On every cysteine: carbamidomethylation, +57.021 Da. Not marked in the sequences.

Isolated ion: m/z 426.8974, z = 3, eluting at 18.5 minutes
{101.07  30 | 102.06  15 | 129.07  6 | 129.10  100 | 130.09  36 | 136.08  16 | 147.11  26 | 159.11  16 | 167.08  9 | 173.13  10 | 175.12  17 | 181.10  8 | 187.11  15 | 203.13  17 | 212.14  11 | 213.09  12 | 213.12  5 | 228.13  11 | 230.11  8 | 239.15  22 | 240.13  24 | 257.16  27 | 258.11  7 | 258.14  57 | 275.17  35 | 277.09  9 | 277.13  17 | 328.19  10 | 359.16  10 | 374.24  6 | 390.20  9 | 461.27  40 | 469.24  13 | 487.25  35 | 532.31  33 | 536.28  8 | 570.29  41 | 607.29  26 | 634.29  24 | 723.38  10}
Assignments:
Imm-Q: 101.07
Imm-E: 102.06
y(1)-H2O: 129.10
y(1)-NH3: 130.09
y(1): 147.11
b(2)-H2O: 212.14
b(2)-NH3: 213.12
y(2)-H2O: 257.16
y(2)-NH3: 258.14
y(2): 275.17
int. TQE: 359.16
y(3): 374.24
y(4): 461.27
b(4)-H2O: 469.24
b(4): 487.25
y(5): 532.31
b(5)-CH4SO: 570.29
b(5): 634.29
Proposed sequence: KTQEM[Oxidation]IASVQK, 0.99
Elemental formula: C53H95N15O19S
Precursor error: +4.2 ppm
Share of listed intensity explained: 65%
Bond coverage: 7 of 10
Precursor neutral mass: 1277.670 Da
Residues the ladder does not order: K1-E4

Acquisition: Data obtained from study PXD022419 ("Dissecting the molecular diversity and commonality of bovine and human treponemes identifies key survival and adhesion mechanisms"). Recorded for this sample: organism: Treponema sp. T19; material: cell pellet. Peptides were produced with trypsin as the protease. The instrument was Q Exactive.